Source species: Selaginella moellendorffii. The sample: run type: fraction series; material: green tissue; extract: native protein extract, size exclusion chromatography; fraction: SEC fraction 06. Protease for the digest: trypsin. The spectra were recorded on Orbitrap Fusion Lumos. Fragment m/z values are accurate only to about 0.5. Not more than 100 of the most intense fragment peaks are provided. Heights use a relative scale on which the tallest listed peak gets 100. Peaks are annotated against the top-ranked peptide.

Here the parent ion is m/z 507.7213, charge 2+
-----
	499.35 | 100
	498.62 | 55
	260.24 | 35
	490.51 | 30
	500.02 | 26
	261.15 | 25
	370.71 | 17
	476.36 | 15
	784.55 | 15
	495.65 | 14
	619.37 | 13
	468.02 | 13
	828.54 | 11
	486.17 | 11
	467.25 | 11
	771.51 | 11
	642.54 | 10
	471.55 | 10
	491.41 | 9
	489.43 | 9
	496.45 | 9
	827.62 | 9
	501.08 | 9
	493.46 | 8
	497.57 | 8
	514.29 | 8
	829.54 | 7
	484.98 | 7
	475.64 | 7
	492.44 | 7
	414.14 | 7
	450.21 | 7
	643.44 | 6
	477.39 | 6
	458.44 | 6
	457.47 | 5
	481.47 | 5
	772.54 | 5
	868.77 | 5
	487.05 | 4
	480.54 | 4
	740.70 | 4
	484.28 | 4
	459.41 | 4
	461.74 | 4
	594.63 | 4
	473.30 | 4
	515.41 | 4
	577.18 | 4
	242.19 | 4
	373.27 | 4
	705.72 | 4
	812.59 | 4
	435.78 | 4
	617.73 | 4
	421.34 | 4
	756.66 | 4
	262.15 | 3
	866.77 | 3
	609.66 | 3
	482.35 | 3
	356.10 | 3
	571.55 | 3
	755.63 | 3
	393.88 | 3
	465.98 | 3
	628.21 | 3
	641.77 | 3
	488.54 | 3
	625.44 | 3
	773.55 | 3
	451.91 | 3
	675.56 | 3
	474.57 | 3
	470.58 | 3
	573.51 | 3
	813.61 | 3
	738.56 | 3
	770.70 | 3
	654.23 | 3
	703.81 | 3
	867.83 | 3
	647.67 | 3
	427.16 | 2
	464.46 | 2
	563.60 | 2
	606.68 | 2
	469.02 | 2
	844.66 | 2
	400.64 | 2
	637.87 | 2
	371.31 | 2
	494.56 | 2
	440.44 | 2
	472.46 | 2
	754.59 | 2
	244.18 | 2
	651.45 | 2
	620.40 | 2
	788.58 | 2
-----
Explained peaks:
ion	m/z
precursor-H2O^2	498.62
y7	828.54
y6	771.51
y5	642.54
y7 isotope	829.54
y3	457.47
y6 isotope	772.54
b3	373.27
b2	244.18
Peptide: WGEQGYM(ox)K [99%]
Theoretical neutral mass: 1013.4277 Da
Precursor mass error: +0.4 ppm
Intensity explained: 15%
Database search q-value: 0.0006
Stretches of unproven order: Q4-G5, Y6-K8